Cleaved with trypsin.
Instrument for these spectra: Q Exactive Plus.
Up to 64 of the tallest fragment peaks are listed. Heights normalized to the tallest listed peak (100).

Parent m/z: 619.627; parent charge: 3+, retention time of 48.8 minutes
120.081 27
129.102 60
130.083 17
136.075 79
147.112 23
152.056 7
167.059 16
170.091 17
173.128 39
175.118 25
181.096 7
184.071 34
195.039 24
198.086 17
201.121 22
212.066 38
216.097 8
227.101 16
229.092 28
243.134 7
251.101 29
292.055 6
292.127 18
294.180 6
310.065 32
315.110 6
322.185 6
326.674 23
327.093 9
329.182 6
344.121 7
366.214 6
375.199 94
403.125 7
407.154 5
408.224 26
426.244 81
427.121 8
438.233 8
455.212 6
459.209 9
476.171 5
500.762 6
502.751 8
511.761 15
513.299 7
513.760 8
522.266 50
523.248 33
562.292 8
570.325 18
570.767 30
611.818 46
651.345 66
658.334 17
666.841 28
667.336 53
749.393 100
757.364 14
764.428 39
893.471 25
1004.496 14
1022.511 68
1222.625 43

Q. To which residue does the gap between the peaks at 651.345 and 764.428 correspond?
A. Peak-to-peak difference 113.083; matches leucine or isoleucine (L/I), residue mass 113.084.

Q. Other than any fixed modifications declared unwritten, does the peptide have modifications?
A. None to report.

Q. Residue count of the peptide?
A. It has 15 residues.

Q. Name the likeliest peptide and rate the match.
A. NNDYQSIEELKDNFK (confidence 99%)

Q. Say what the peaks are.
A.
- 120.081: immonium F
- 129.102: y1-H2O
- 136.075: immonium Y
- 147.112: y1
- 173.128: internal SI-CO
- 198.086: internal QS-H2O
- 201.121: internal SI
- 212.066: b2-NH3
- 216.097: internal QS
- 229.092: b2
- 243.134: internal IE
- 292.127: internal YQ
- 294.180: y2
- 327.093: b3-NH3
- 329.182: internal QSI
- 344.121: b3
- 407.154: internal DYQ
- 408.224: y3
- 438.233: y7-H2O 2+
- 459.209: internal SIEE
- 502.751: y8-H2O 2+
- 511.761: y8 2+
- 523.248: y4
- 611.818: y10 2+
- 651.345: y5
- 666.841: y11-H2O 2+
- 667.336: y11-NH3 2+
- 764.428: y6
- 893.471: y7
- 1004.496: y8-H2O
- 1022.511: y8
- 1222.625: y10

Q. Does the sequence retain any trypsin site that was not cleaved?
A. After K11; 1 in total.

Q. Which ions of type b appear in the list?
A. b2 and b3.

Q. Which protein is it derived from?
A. Bromodomain-containing protein 7 (BRD7, Q9NPI1), residues 187 to 201.

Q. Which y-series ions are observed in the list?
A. y1, y2, y3, y4, y5, y6, y7, y8 and y10.